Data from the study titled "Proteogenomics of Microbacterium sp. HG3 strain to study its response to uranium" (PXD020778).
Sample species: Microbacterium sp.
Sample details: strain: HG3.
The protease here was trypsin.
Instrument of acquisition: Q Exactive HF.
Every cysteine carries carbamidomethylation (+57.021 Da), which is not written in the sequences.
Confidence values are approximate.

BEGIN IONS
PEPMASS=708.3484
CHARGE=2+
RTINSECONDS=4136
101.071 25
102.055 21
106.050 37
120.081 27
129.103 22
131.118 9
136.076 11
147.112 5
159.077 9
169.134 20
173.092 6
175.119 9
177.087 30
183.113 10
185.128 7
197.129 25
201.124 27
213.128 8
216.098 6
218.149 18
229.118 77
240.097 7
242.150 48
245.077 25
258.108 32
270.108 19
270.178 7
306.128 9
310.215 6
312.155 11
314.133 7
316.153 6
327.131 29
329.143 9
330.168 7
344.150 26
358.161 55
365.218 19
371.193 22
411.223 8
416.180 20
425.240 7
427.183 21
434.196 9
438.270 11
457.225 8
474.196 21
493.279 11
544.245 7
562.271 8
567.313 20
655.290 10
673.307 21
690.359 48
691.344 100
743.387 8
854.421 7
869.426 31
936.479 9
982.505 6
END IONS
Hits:
1. IDEVTDPVLQEAS (confident)
Modified residues: none
Elemental formula: C60H98N14O25
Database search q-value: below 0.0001
Protein match: Iron-sulfur cluster-binding protein, RIESKE family (F6W70_08500, A0A4Y4B5T9)
Neutral mass: 1414.682 Da
Fragment annotation: 101.071: immonium Q, 102.055: immonium E, 106.050: y1, 159.077: y2-H2O, 177.087: y2, 201.124: a2, 229.118: b2, 306.128: y3, 310.215: int PVL, 312.155: int DPV, 314.133: int TDP, 316.153: int VTD, 329.143: int QEA, 330.168: a3, 358.161: b3, 371.193: int LQE, 416.180: y4-H2O, 425.240: int DPVL, 434.196: y4, 438.270: int PVLQ, 457.225: b4, 567.313: int PVLQE, 655.290: b6-H2O, 673.307: b6, 743.387: y7, 869.426: b8, 982.505: b9